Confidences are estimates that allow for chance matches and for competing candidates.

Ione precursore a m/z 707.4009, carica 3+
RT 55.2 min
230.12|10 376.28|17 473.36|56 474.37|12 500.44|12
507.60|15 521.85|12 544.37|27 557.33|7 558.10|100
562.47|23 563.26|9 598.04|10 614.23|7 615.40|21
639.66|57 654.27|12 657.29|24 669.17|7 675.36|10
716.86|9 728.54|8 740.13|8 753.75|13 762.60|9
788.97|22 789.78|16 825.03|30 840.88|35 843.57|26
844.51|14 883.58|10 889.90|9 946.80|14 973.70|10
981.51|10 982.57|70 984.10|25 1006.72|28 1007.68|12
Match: (+229.16)-SGAVLADRDPFFAAPK(+229.16) - 99%
Mods: a TMT 6/10/11-plex tag on the N-terminus and a TMT 6/10/11-plex tag on K16
Elemental formula: C92[13C]8H156N22[15N]2O26
Monoisotopic mass: 2119.1832 Da
Precursor mass error: -1.1 ppm
Intensity explained: 55%
Cleavages seen: 9 of 15
Source protein: MOSC domain-containing protein (PECAL_4P14270, A0A8J2SJM3)
Observed mass: 2119.181 Da
Stretches of unproven order: S1-L5, P10-F11
Assigned peaks:
y1: 376.28
y2: 473.36
y2 isotope: 474.37
b8++: 500.44
y3 or b4: 544.37
b9++: 558.10
y4: 615.40
y9++: 639.66
b5: 657.29
b6: 728.54
b12++: 753.75
y5: 762.60
y12++ or b13++: 788.97
b7: 843.57
b7 isotope: 844.51
y7: 1006.72
y7 isotope: 1007.68

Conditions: Derived from Pelagomonas calceolata. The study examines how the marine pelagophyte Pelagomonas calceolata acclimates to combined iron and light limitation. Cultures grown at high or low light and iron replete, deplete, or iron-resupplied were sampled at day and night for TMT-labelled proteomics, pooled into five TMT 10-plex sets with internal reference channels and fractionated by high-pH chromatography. The sample: strain: CCMP1756; material: cells; medium: Aquil synthetic seawater; mixed conditions: iron replete, deplete and resupply at high and low light, day and night, plus pooled reference; fraction: 3. Proteins were subjected to digestion with trypsin. For these measurements the instrument was LTQ Orbitrap Velos and fragmentation was done by CID. Fragments were measured at unit resolution, so match them within 0.5 m/z.